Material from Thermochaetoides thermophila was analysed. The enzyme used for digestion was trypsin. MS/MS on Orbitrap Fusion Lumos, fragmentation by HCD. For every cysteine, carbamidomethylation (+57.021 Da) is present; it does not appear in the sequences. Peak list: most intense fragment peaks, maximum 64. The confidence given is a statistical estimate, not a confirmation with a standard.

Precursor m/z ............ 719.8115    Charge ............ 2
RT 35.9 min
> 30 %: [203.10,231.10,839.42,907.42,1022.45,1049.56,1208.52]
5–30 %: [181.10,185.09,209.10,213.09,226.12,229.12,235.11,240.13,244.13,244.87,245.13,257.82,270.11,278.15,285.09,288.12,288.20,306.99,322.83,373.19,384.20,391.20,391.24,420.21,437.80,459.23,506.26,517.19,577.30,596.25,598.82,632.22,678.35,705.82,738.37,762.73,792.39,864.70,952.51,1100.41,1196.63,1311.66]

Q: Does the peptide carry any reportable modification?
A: None.

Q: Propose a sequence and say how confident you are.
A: TEWDDNTADIMK (99%)

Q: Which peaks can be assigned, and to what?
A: 203.10 a2 | 213.09 b2-H2O | 229.12 int(DI) | 231.10 b2 | 270.11 int(TAD-H2O) | 278.15 y2 | 288.12 int(TAD) | 391.24 y3 | 506.26 y4 | 577.30 y5 | 596.25 y10-NH3++ | 678.35 y6 | 792.39 y7 | 907.42 y8 | 1022.45 y9 | 1208.52 y10